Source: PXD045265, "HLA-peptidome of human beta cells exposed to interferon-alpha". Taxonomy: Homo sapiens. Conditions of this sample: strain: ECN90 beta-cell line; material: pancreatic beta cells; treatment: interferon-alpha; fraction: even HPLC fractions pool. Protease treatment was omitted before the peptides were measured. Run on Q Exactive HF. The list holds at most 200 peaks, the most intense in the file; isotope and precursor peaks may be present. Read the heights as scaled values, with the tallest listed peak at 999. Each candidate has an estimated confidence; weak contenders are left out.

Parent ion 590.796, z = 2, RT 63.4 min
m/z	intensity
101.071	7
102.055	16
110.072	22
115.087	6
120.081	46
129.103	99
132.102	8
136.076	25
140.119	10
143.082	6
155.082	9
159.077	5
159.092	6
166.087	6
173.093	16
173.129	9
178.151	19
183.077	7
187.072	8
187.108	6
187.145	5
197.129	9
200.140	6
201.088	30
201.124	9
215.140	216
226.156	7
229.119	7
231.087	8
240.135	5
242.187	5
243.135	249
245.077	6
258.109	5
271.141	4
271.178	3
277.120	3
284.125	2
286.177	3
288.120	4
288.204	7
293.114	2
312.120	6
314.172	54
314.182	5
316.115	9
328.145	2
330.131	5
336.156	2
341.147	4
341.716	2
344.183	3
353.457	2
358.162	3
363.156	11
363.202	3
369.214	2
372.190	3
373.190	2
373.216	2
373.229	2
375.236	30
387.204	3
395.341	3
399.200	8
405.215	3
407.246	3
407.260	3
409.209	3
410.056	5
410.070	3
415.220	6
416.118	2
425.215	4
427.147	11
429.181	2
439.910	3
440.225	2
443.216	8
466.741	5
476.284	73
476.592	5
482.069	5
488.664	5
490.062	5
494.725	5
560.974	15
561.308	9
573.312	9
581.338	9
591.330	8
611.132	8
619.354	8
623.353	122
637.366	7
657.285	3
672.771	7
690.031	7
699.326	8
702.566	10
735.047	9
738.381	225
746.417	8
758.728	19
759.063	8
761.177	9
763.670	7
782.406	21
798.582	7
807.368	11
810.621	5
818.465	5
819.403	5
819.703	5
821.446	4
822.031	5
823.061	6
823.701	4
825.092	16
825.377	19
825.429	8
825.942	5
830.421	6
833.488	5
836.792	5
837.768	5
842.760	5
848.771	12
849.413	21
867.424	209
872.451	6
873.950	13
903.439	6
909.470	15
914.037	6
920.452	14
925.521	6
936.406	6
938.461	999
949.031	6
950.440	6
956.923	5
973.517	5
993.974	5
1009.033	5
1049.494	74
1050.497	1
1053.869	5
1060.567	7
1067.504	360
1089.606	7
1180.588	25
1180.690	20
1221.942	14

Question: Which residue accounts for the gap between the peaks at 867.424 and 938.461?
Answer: The spacing of 71.037 matches alanine (A), whose residue mass is 71.037.

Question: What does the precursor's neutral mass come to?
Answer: The m/z less the proton mass (1.00728), all multiplied by 2, is 1179.577 Da.

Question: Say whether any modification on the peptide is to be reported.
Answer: No, nothing to report.

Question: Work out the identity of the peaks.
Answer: y1 +L 132.10 | y2 +R 288.20 | y3 +S 375.24 | y4 +T 476.28 | y5 +F 623.35 | y6 +D 738.38 | y7 +E 867.42 | y8 +A 938.46 | y9 +E 1067.50 | b2 +IE 243.14 | b3 +A 314.17 | b4 +E 443.22 | b9 1049.49 | y2-NH3 271.18 | y7-H2O 849.41 | y8-H2O 920.45 | a2 215.14 | a3 286.18 | a4 415.22 | prec 1180.59 | internal-EA-CO 173.09 | internal-EA-H2O 183.08 | internal-EA 201.09 | internal-ED 245.08 | internal-EAE-H2O 312.12 | internal-AED 316.12 | internal-EAE 330.13 | internal-FTS 336.16 | E immonium 102.06 | F immonium 120.08 | b9 iso1 1050.50

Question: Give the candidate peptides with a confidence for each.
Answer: IEAEDFTSRL
Confidence in the match: confident